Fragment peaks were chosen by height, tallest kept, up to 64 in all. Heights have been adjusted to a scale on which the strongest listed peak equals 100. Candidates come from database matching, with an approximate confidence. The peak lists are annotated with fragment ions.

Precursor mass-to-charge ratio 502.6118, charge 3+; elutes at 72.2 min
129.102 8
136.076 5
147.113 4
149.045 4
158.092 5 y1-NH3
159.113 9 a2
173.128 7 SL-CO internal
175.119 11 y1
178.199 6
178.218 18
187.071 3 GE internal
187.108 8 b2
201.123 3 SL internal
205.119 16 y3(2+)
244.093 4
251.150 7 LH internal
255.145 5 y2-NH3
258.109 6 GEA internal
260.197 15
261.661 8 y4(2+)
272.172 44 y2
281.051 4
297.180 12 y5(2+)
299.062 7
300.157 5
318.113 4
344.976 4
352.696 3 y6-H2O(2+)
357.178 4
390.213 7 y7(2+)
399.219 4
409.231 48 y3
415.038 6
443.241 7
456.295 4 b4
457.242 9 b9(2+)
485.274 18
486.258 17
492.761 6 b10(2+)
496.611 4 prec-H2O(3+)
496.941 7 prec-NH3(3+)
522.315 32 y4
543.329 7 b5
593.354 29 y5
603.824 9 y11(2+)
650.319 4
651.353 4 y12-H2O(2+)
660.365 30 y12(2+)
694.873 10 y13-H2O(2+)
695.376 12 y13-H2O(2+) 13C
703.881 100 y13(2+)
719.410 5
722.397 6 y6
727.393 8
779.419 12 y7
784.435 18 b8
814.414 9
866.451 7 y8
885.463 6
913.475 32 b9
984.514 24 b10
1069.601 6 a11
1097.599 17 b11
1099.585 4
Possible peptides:
* VSLRSPSGEALHPR (0.99)
Formula: C64H108N22O20
Calculated mass: 1504.8110 Da
Cleavages seen: 13 of 13
Order taken from the database: none

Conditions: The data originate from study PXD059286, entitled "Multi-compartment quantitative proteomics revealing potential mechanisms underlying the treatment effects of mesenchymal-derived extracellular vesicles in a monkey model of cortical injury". The sample was obtained from Macaca mulatta. Experimental condition: material: depleted plasma; health: cortical injury of primary motor cortex; time: 14 days after injury (before second infusion). Proteins were proteolysed with trypsin. These are HCD spectra acquired on Orbitrap Fusion Lumos.